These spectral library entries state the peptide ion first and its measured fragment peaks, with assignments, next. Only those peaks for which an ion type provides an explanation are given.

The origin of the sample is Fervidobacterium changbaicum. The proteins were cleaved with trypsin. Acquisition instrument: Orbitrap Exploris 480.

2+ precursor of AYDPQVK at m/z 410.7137
<peaks>
mz 129.102 intens 114 (y1-H2O)
mz 130.086 intens 34 (y1-NH3)
mz 136.076 intens 1000 (imm. Y)
mz 147.112 intens 85 (y1)
mz 207.113 intens 495 (a2)
mz 226.119 intens 129 (int PQ)
mz 228.134 intens 16 (int QV)
mz 235.108 intens 70 (b2)
mz 236.147 intens 46 (y4 2+)
mz 246.180 intens 77 (y2)
mz 251.102 intens 22 (int YD-CO)
mz 279.098 intens 50 (int YD)
mz 325.186 intens 72 (int PQV)
mz 341.143 intens 57 (int DPQ)
mz 350.132 intens 18 (b3)
mz 357.214 intens 46 (y3-NH3)
mz 374.241 intens 14 (y3)
mz 471.292 intens 468 (y4)
mz 586.320 intens 136 (y5)
mz 749.381 intens 30 (y6)
</peaks>
ID confidence: 99%